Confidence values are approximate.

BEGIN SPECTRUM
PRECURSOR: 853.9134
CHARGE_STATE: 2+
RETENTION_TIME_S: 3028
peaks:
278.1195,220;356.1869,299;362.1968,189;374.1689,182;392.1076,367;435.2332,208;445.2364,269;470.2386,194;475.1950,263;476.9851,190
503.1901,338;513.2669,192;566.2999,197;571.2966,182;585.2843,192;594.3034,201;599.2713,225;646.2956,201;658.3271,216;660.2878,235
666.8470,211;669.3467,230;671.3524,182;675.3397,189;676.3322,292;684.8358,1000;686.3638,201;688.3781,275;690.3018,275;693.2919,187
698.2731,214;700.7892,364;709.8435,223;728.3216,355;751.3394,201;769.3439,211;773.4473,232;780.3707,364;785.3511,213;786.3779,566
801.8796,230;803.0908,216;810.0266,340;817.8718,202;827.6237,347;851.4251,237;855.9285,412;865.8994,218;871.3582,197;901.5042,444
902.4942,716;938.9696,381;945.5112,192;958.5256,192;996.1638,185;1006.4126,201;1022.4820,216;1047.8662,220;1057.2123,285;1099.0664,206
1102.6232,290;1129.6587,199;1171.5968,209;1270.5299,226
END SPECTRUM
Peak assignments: 362.1968 y(3); 475.1950 a(4); 503.1901 b(4); 594.3034 y(11)-17(2+); 773.4473 y(7)
Best match: NC[+57.0215]DIVTAC[+57.0215]LQAVSQK - 0.60; none of these - 0.40
Neutral mass: 1705.812 Da

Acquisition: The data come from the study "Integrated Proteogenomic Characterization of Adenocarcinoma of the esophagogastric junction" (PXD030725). The origin of the sample is Homo sapiens. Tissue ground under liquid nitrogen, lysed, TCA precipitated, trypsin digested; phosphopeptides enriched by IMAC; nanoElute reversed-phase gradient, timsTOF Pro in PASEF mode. Sample details: material: esophagogastric junction tissue. Protease for the digest: trypsin.